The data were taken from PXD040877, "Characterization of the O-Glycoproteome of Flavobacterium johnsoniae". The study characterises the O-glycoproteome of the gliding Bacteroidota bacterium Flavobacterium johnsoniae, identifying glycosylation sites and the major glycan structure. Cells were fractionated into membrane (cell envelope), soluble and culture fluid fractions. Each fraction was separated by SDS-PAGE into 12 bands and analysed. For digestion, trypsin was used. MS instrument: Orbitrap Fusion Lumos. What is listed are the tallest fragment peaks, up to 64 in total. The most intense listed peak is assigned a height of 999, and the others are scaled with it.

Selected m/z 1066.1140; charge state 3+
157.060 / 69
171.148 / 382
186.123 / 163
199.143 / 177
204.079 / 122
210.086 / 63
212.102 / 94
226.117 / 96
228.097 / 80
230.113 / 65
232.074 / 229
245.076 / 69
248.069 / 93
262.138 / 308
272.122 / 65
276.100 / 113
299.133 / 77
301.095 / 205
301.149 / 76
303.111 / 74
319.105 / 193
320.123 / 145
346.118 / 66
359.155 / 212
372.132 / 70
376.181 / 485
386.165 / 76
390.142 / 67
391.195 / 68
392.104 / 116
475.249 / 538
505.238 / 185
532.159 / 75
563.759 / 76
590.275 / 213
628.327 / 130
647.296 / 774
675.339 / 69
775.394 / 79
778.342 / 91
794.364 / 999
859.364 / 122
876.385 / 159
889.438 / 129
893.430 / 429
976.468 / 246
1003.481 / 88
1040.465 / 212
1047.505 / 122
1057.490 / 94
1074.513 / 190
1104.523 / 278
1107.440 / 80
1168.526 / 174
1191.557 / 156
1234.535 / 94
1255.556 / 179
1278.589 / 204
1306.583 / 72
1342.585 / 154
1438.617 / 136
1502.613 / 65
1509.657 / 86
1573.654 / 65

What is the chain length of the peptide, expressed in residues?
A total of 30 residues.

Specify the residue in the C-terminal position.
K, that is, lysine.

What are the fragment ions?
171.15  a2
186.12  GK internal
199.14  b2
204.08  AC[Carbamidomethyl]-CO internal
212.10  SAA-H2O internal
230.11  SAA internal
232.07  AC[Carbamidomethyl] internal
245.08  DE internal
248.07  C[Carbamidomethyl]S internal
262.14  y2
272.12  GDV internal
276.10  GAM[Oxidation] internal
301.10  AC[Carbamidomethyl]S-H2O internal
301.15  GKD internal
303.11  AC[Carbamidomethyl]A internal
319.11  AC[Carbamidomethyl]S internal
320.12  FGD internal
346.12  NAC[Carbamidomethyl] internal
359.16  y3-NH3
376.18  y3
386.17  GDVN internal
390.14  AC[Carbamidomethyl]SA internal
392.10  C[Carbamidomethyl]AC[Carbamidomethyl] internal
475.25  y4
590.28  y5
628.33  b6
647.30  y6
775.39  b7
794.36  y7
889.44  b8
893.43  y8
976.47  y9-CH4SO
1003.48  b9
1040.47  y9
1047.51  y10-CH4SO
1057.49  b10-NH3
1074.51  b10
1104.52  y11-CH4SO
1168.53  y11
1191.56  y12-CH4SO
1234.54  b11
1255.56  y12
1278.59  y13-CH4SO
1342.59  y13
1438.62  y14-CH4SO
1502.61  y14
1509.66  y15-CH4SO
1573.65  y15

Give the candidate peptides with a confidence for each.
VVGKDEFNNAC[Carbamidomethyl]AC[Carbamidomethyl]SAAC[Carbamidomethyl]SSGAM[Oxidation]VFGDVNDK
Chance of being right: 99%